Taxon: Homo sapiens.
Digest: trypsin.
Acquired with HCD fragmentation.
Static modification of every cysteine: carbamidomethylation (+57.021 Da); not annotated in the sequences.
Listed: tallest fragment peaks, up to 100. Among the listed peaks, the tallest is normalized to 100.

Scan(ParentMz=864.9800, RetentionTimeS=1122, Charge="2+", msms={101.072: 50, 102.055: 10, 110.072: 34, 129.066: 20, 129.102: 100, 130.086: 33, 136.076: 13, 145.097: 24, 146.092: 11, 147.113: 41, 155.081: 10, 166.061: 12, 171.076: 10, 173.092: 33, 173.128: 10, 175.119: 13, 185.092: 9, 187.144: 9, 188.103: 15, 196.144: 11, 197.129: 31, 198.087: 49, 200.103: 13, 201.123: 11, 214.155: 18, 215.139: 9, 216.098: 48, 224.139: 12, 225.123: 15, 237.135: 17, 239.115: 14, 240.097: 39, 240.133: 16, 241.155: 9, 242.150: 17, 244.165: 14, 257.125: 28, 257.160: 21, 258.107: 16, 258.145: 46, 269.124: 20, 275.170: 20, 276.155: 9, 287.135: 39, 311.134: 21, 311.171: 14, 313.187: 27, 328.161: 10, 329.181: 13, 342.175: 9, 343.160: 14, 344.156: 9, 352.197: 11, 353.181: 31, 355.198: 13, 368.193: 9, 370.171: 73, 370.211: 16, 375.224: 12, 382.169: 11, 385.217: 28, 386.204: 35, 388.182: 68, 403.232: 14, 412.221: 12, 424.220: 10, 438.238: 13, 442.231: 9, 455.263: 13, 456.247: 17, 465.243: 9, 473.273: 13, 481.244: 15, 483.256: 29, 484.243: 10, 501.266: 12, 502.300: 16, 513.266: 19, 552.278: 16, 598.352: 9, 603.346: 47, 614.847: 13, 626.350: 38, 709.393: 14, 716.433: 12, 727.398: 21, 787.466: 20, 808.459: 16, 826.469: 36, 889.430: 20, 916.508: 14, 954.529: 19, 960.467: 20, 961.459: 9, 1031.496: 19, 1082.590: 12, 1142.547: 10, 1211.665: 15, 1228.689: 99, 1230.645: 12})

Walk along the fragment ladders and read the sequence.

The neutral mass of the precursor (m/z 864.9800, 2+) is 1727.945 Da.

y ions: C-terminus first, starting mass water plus a proton (19.018):
y1 147.113: +128.095 = K
y2 275.170: +128.057 = Q
y3 403.232: +128.062 = Q
y4 502.300: +99.068 = V
y5 603.346: +101.046 = T
y6 716.433: +113.087 = L/I
y7 787.466: +71.033 = A
y8 916.508: +129.042 = E
y 1228.689: +312.181 = an unresolved gap
How far from the last y ion to MH+? 500.26 = an unresolved gap

In the b series, reading runs from the N-terminus and begins at a proton (1.007):
b2 173.092: +172.085 = possibly A + T
b3 287.135: +114.043 = N
b4 388.182: +101.047 = T
b5 501.266: +113.084 = L/I

Putting the steps together: [gap 172.085]NTL[gap 312.181]EALTVQQK. This is not a full sequence. L stands for leucine or isoleucine, which have the same mass.

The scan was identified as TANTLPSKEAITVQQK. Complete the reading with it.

TA accounts for the 172.085 gap (calc. 172.085).
PSK accounts for the 312.181 gap (calc. 312.180).
Total: 1727.942 Da calculated, 1727.945 Da from the precursor.

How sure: very strong, 99%
Assigned peaks: 101.07 (immonium Q); 102.06 (immonium E); 129.10 (y_1-18); 130.09 (y_1-17); 145.10 (a_2); 147.11 (y_1); 155.08 (b_2-18); 173.09 (b_2); 257.16 (y_2-18); 258.15 (y_2-17); 269.12 (b_3-18); 275.17 (y_2); 287.14 (b_3); 311.17 (internal NTL-18); 313.19 (internal PSK); 329.18 (internal NTL); 370.17 (b_4-18); 385.22 (y_3-18); 386.20 (y_3-17); 388.18 (b_4); 403.23 (y_3); 442.23 (internal PSKE); 473.27 (a_5); 483.26 (b_5-18); 484.24 (b_5-17); 501.27 (b_5); 502.30 (y_4); 513.27 (internal PSKEA); 603.35 (y_5); 614.85 (y_11^2); 626.35 (internal PSKEAI); 716.43 (y_6); 787.47 (y_7); 916.51 (y_8); 1211.67 (y_11-17); 1228.69 (y_11)